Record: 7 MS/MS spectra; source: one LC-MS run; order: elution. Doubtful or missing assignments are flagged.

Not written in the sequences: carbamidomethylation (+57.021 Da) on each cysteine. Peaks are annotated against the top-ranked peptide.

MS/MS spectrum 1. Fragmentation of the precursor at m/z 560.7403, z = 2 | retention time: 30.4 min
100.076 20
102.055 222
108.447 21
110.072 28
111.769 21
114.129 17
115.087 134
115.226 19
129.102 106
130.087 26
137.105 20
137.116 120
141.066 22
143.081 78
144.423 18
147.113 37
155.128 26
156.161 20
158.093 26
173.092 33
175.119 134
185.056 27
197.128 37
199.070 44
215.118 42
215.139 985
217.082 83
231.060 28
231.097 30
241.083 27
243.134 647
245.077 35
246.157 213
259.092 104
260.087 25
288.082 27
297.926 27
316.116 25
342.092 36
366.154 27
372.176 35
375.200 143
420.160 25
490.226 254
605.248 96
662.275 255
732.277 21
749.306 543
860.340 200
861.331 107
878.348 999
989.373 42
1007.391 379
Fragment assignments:
* 102.055 = Imm-E
* 158.093 = y1-NH3
* 175.119 = y1
* 199.070 = internal ES-H2O
* 215.139 = a2
* 217.082 = internal ES
* 231.060 = internal N[+0.9840]D
* 231.097 = internal EE-CO
* 241.083 = internal EE-H2O
* 243.134 = b2
* 245.077 = internal DE
* 246.157 = y2
* 259.092 = internal EE
* 260.087 = internal SGN[+0.9840]
* 288.082 = internal GN[+0.9840]D
* 316.116 = internal DEA
* 366.154 = y7-H2O(2+)
* 372.176 = b3
* 375.200 = y3
* 490.226 = y4
* 605.248 = y5
* 662.275 = y6
* 732.277 = y7-NH3
* 749.306 = y7
* 860.340 = y8-H2O
* 878.348 = y8
* 989.373 = y9-H2O
* 1007.391 = y9
Peptide call: IEESGN[+0.9840]DEAR
P(correct): 99%
Modifications: deamidation on N6
Observed mass: 1119.466 Da

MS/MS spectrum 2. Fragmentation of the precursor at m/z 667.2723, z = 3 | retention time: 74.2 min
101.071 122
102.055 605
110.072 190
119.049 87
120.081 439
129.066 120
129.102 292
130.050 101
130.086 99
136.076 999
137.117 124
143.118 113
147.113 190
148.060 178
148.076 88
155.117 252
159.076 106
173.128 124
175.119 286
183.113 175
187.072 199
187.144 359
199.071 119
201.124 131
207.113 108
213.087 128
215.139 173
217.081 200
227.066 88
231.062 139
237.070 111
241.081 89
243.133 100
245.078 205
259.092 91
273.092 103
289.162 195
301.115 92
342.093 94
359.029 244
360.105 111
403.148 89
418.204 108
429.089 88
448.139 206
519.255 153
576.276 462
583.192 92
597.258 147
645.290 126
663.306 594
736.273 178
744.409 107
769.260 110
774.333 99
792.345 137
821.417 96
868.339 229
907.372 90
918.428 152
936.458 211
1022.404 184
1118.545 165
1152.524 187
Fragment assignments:
* 102.055 = Imm-E
* 120.081 = Imm-F
* 175.119 = y1
* 207.113 = a2
* 289.162 = y2
* 342.093 = internal EDD-H2O
* 360.105 = internal EDD
* 403.148 = internal SGEE
* 418.204 = y3
* 519.255 = y4
* 576.276 = y5
* 645.290 = y6-H2O
* 663.306 = y6
* 736.273 = b7
* 774.333 = y7-H2O
* 792.345 = y7
* 907.372 = y8
* 1022.404 = y9
Peptide call: FSGEEGEIEDDESGTENR
P(correct): 99%
Modifications: none
Observed mass: 1998.795 Da

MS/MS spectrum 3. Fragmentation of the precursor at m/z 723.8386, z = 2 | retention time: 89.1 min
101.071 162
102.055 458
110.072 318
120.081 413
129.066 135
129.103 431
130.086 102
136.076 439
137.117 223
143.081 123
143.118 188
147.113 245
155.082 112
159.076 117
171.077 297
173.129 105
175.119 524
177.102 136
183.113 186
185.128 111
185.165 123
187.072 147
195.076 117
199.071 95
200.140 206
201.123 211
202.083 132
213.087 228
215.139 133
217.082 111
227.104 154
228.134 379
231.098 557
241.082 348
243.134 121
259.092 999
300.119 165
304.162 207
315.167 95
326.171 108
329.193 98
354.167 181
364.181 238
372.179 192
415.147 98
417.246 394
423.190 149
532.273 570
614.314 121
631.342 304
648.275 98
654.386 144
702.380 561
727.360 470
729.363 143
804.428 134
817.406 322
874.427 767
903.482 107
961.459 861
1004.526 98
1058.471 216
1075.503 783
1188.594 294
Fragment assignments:
* 102.055 = a1
* 159.076 = internal DA-CO
* 175.119 = y1
* 187.072 = internal DA
* 200.140 = internal LN-CO
* 202.083 = internal NS
* 215.139 = internal EL-CO
* 228.134 = internal LN
* 231.098 = a2
* 241.082 = b2-H2O
* 243.134 = internal EL
* 259.092 = b2
* 304.162 = y2
* 315.167 = internal LNS
* 354.167 = b3-H2O
* 372.179 = b3
* 417.246 = y3
* 532.273 = y4
* 614.314 = y5-NH3
* 631.342 = y5
* 702.380 = y6
* 817.406 = y7
* 874.427 = y8
* 961.459 = y9
* 1058.471 = y10-NH3
* 1075.503 = y10
* 1188.594 = y11
Peptide call: EELNSGDAVDLER
P(correct): 99%
Modifications: none
Observed mass: 1445.663 Da

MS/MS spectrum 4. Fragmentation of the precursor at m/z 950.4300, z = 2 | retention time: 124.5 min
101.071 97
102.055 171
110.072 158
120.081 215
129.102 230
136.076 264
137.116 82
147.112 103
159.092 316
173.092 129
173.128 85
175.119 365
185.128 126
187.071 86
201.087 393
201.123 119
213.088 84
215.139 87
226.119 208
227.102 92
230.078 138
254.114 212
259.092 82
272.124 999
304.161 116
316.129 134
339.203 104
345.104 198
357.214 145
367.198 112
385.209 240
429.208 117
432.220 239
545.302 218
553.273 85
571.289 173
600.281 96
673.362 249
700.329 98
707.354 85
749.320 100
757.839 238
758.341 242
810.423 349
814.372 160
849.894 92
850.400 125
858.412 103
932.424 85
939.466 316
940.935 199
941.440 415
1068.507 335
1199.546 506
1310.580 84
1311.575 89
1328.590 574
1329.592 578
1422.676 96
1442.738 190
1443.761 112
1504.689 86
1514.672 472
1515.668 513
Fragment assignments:
* 101.071 = Imm-Q
* 102.055 = a1
* 110.072 = Imm-H
* 159.092 = Imm-W
* 173.092 = a2
* 175.119 = y1
* 185.128 = internal AL
* 201.087 = b2
* 254.114 = b3-H2O
* 259.092 = internal EE
* 272.124 = b3
* 304.161 = y2
* 316.129 = internal WE
* 357.214 = a4
* 367.198 = b4-H2O
* 385.209 = b4
* 432.220 = y3
* 545.302 = y4
* 553.273 = b5-H2O
* 571.289 = b5
* 600.281 = y9(2+)
* 673.362 = y5
* 700.329 = b6
* 749.320 = y11-NH3(2+)
* 757.839 = y11(2+)
* 758.341 = y11(2+) iso1
* 810.423 = y6
* 849.894 = y13(2+)
* 850.400 = y13(2+) iso1
* 939.466 = y7
* 940.935 = parent-H2O(2+)
* 941.440 = parent-H2O(2+) iso1
* 1068.507 = y8
* 1199.546 = y9
* 1310.580 = y10-H2O
* 1311.575 = y10-NH3
* 1328.590 = y10
* 1329.592 = y10 iso1
* 1514.672 = y11
* 1515.668 = y11 iso1
Peptide call: EAALWEMEEHQLQER with an M+1 precursor
P(correct): 90%
Modifications: none
Observed mass: 1898.845 Da (M+1 peak)

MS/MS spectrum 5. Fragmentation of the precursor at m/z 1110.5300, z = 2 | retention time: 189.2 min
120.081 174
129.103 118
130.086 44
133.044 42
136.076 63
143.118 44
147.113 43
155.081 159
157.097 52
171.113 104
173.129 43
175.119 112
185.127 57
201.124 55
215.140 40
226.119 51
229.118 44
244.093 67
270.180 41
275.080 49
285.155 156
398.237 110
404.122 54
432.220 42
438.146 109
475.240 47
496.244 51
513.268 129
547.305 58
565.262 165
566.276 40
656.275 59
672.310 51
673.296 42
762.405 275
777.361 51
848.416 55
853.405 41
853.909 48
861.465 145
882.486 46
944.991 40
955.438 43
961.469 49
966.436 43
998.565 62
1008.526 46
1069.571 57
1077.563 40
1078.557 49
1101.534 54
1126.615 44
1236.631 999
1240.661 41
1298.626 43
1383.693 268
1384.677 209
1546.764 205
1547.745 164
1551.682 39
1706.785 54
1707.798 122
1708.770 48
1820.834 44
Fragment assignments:
* 120.081 = Imm-F
* 129.103 = y1-H2O
* 130.086 = y1-NH3
* 133.044 = Imm-C(cam)
* 136.076 = Imm-Y
* 143.118 = a2
* 147.113 = y1
* 157.097 = internal GV
* 171.113 = b2
* 185.127 = internal AL
* 201.124 = internal VE-CO
* 229.118 = internal VE
* 244.093 = internal EN
* 270.180 = b3
* 275.080 = internal NC
* 404.122 = internal ENC
* 438.146 = internal NCY
* 475.240 = internal PMFV
* 496.244 = b5-NH3
* 513.268 = b5
* 547.305 = y5
* 656.275 = b6-NH3
* 673.296 = b6
* 762.405 = y7
* 853.909 = y14(2+)
* 861.465 = y8
* 966.436 = y16-H2O(2+)
* 1008.526 = y9
* 1101.534 = parent-NH3(2+)
* 1236.631 = y11
* 1383.693 = y12
* 1546.764 = y13
* 1706.785 = y14
* 1707.798 = y14 iso1
* 1820.834 = y15
Peptide call: LGVENCYFPMFVSQSALEK with an M+1 precursor
P(correct): 90%
Modifications: only the fixed ones
Observed mass: 2219.045 Da (M+1 peak)

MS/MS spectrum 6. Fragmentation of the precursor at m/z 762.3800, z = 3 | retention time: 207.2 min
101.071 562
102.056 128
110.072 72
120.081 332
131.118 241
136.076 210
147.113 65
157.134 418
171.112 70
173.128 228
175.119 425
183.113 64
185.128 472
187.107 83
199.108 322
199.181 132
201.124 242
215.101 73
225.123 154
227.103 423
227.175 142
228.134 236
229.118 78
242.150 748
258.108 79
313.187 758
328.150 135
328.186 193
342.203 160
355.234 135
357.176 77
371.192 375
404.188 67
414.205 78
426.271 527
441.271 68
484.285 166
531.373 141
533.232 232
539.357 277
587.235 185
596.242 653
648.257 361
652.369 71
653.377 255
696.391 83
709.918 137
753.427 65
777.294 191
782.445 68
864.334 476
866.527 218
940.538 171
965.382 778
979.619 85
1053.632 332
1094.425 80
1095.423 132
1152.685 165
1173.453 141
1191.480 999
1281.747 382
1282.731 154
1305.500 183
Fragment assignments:
* 101.071 = Imm-Q
* 102.056 = Imm-E
* 157.134 = a2
* 175.119 = y1
* 185.128 = b2
* 187.107 = internal DV-CO
* 199.108 = internal PE-CO
* 199.181 = internal LI-CO
* 201.124 = internal LD-CO
* 215.101 = internal DV
* 227.103 = internal PE
* 227.175 = internal LI
* 228.134 = internal LN
* 229.118 = internal LD
* 242.150 = internal LQ
* 313.187 = b3
* 328.150 = internal PET
* 328.186 = internal LDV
* 342.203 = internal ILD
* 355.234 = internal LQL
* 404.188 = y3
* 426.271 = b4
* 441.271 = internal ILDV
* 533.232 = y4
* 539.357 = b5
* 587.235 = y10-H2O(2+)
* 596.242 = y10(2+)
* 648.257 = y5
* 777.294 = y6
* 864.334 = y7
* 866.527 = b8
* 965.382 = y8
* 979.619 = b9
* 1094.425 = y9
* 1095.423 = y9 iso1
* 1191.480 = y10
Peptide call: ALQLILDVLNPETSEDENDR with an M+1 precursor
P(correct): 70%
Other possibilities: ALQLILDVLN[+0.9840]PETSEDENDR - 20%
Observed mass: 2284.118 Da (M+1 peak)

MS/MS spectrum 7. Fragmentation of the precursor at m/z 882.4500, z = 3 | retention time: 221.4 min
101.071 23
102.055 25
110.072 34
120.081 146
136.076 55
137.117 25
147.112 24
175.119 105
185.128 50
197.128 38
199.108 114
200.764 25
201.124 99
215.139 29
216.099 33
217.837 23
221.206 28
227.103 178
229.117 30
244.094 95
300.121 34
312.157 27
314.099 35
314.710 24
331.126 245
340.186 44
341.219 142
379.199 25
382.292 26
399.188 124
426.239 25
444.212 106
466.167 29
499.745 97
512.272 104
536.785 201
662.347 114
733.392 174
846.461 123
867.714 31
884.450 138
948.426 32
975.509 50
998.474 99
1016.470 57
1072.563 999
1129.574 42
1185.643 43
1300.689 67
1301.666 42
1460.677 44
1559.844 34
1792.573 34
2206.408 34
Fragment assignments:
* 101.071 = Imm-Q
* 102.055 = Imm-E
* 175.119 = y1
* 185.128 = internal AL
* 199.108 = internal PE-CO
* 201.124 = internal IS
* 216.099 = internal SQ
* 227.103 = internal PE
* 229.117 = internal DI
* 244.094 = internal QD
* 300.121 = b3
* 312.157 = internal PDV
* 331.126 = internal SQD
* 340.186 = internal IPE
* 399.188 = b4
* 444.212 = internal LSQD
* 512.272 = b5
* 536.785 = y10(2+)
* 662.347 = y6
* 733.392 = y7
* 846.461 = y8
* 975.509 = y9
* 998.474 = b11-H2O
* 1072.563 = y10
* 1129.574 = b12
* 1185.643 = y11
* 1300.689 = y12
Peptide call: SPDVISSASTALSQDIPEIASEALSR with an M+1 precursor
P(correct): 80%
Other possibilities: SPDVISSASTALSQ[+0.9840]DIPEIASEALSR - 10%
Observed mass: 2644.328 Da (M+1 peak)

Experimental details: Sample species: Homo sapiens. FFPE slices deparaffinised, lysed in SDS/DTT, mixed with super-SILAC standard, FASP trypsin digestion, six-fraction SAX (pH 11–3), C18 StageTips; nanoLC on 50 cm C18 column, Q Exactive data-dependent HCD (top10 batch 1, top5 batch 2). Sample details: material: formalin-fixed paraffin-embedded tumor tissue; clinical group: diffuse large B-cell lymphoma; mixed: patient tumor and super-SILAC cell line standard; extract: tryptic peptides, strong anion exchange fractionation. Proteolytic enzyme: trypsin. Spectra were acquired by HCD fragmentation.